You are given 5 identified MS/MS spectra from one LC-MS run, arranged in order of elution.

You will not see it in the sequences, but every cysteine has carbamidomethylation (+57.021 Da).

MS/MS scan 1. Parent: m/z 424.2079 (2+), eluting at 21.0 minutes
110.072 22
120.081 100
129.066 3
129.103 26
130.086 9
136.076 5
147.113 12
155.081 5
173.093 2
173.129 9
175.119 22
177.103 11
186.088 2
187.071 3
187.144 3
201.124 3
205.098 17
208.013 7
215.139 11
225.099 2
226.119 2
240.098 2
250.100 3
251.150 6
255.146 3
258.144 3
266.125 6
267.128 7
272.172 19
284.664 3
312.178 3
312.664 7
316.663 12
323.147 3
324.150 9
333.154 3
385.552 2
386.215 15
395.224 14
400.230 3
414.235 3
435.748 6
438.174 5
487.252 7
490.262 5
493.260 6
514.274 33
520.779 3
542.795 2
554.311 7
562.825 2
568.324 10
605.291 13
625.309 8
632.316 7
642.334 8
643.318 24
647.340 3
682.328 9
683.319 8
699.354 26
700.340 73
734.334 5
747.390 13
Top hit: FGQ[Deamidated]QNPR, probability 0.98
Elemental formula: C36H54N12O12 | Backbone bonds with an ion: 6 of 6 | Protein's organism: Homo sapiens
Peaks accounted for: imm(F) = 120.081 | y1+ = 175.119 | a2+ = 177.103 | internal-GQ[Deamidated] = 187.071 | b2+ = 205.098 | y2-NH3+ = 255.146 | y2+ = 272.172 | y3+ = 386.215 | y4+ = 514.274 | y5+ = 643.318 | y6-NH3+ = 683.319 | y6+ = 700.340

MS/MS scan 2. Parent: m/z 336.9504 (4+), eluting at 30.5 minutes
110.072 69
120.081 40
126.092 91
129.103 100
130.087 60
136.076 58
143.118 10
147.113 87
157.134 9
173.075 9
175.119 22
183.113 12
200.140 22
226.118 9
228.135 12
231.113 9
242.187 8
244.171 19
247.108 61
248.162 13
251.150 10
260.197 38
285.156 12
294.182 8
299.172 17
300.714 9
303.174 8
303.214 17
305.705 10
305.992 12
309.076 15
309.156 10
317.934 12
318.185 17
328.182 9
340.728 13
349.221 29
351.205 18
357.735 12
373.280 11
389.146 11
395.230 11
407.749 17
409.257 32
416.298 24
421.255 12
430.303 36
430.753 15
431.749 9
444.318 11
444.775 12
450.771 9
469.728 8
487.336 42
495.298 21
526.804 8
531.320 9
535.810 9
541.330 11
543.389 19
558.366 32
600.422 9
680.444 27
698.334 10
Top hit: [Acetyl]-NKATAHHLGLLK, probability 0.99
Elemental formula: C60H101N19O16 | Backbone bonds with an ion: 10 of 11 | Protein's organism: Homo sapiens
Peaks accounted for: imm(H) = 110.072 | y1-H2O+ = 129.103 | y1-NH3+ = 130.087 | y1+ = 147.113 | y2-H2O+ = 242.187 | y2+ = 260.197 | b2+ = 285.156 | y6++ = 340.728 | y3+ = 373.280 | y7++ = 409.257 | internal-HLGL = 421.255 | y4+ = 430.303 | y8++ = 444.775 | y9++ = 495.298 | y5+ = 543.389 | y6+ = 680.444

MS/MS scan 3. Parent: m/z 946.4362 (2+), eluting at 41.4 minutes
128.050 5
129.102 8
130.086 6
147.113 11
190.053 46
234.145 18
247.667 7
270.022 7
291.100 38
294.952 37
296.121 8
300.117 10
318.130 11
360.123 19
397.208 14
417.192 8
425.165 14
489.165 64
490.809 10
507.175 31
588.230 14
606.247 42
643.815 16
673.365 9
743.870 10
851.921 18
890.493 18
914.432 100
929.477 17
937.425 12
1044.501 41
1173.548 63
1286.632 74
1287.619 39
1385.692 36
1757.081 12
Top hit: [Acetyl]-M[Oxidation]TSEVIEDEKQFYSK, probability 0.99
Elemental formula: C82H126N18O31S | Backbone bonds with an ion: 10 of 14 | Protein's organism: Homo sapiens
Peaks accounted for: y1-H2O+ = 129.102 | y1-NH3+ = 130.086 | y1+ = 147.113 | b1+ = 190.053 | y2+ = 234.145 | b2+ = 291.100 | internal-TSE-H2O = 300.117 | internal-TSE = 318.130 | b3-H2O+ = 360.123 | y3+ = 397.208 | b4-H2O+ = 489.165 | b4+ = 507.175 | b5-H2O+ = 588.230 | b5+ = 606.247 | y10++ = 643.815 | y14++ = 851.921 | p-CH4SO++ = 914.432 | y7+ = 929.477 | p-H2O++ = 937.425 | y8+ = 1044.501 | y9+ = 1173.548 | y10+ = 1286.632 | y11+ = 1385.692

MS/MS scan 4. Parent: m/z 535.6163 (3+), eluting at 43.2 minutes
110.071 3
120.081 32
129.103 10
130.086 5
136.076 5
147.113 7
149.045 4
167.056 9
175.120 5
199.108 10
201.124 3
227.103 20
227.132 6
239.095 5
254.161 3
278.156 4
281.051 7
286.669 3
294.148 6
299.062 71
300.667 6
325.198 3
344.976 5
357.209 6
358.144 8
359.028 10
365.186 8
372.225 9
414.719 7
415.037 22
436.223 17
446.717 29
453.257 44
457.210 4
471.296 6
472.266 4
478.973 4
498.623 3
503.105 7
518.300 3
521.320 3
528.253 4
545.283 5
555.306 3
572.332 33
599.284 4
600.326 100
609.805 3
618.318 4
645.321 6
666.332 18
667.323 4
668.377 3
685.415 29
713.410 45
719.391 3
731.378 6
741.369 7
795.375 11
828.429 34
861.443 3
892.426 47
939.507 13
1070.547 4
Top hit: RPAQFLPEMVAAM[Oxidation]K, probability 0.99
Elemental formula: C71H117N19O19S2 | Backbone bonds with an ion: 12 of 13 | Protein's organism: Homo sapiens
Peaks accounted for: imm(F) = 120.081 | y1-H2O+ = 129.103 | y1-NH3+ = 130.086 | y1+ = 147.113 | internal-PE-CO = 199.108 | internal-PE = 227.103 | b4++ = 227.132 | b2+ = 254.161 | y2+ = 294.148 | b5++ = 300.667 | b3+ = 325.198 | b6++ = 357.209 | internal-PEM = 358.144 | y3+ = 365.186 | y4-CH4SO+ = 372.225 | y8-CH4SO++ = 414.719 | y4+ = 436.223 | y8++ = 446.717 | b4+ = 453.257 | internal-PEMV = 457.210 | y5-CH4SO+ = 471.296 | internal-PEMVA = 528.253 | a5+ = 572.332 | internal-PEMVAA = 599.284 | b5+ = 600.326 | y6+ = 666.332 | a6+ = 685.415 | b6+ = 713.410 | y7-CH4SO+ = 731.378 | y7+ = 795.375 | y8-CH4SO+ = 828.429 | y8+ = 892.426 | b8+ = 939.507 | b9+ = 1070.547

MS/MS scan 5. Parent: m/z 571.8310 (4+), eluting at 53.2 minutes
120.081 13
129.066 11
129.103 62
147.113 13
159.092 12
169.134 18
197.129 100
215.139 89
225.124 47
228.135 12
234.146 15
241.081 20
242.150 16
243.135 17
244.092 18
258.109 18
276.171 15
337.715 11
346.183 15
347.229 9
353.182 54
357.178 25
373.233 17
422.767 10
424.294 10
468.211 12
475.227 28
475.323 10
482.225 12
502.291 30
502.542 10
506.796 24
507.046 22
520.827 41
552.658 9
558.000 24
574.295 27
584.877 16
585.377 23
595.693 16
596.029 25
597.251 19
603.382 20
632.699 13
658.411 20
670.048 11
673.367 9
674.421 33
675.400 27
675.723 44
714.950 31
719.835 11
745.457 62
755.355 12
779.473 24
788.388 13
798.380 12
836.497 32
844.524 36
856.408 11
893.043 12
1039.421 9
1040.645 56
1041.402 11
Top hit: ELQELNELFKPVVAAQKISK, probability 0.99
Elemental formula: C104H174N26O31 | Backbone bonds with an ion: 16 of 19 | Protein's organism: Homo sapiens
Peaks accounted for: imm(F) = 120.081 | y1-H2O+ = 129.103 | y1+ = 147.113 | internal-PV-CO = 169.134 | internal-PV = 197.129 | a2+ = 215.139 | b2-H2O+ = 225.124 | internal-LN = 228.135 | y2+ = 234.146 | internal-LQ = 242.150 | b2+ = 243.135 | internal-NE = 244.092 | internal-QE = 258.109 | internal-FK = 276.171 | y6++ = 337.715 | y3+ = 347.229 | b3-H2O+ = 353.182 | internal-ELN = 357.178 | y7++ = 373.233 | y8++ = 422.767 | internal-KPVV = 424.294 | y4+ = 475.323 | b4-H2O+ = 482.225 | y10++ = 520.827 | y15+++ = 558.000 | y11++ = 584.877 | y5-H2O+ = 585.377 | y16+++ = 595.693 | y16+++ isotope = 596.029 | y5+ = 603.382 | y12++ = 658.411 | y6+ = 674.421 | y13++ = 714.950 | y7+ = 745.457 | y14++ = 779.473 | y15++ = 836.497 | y8+ = 844.524 | b7+ = 856.408 | y16++ = 893.043 | y10+ = 1040.645

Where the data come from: Organism(s): Homo sapiens. Protease for the digest: trypsin. Fragmentation mode: HCD.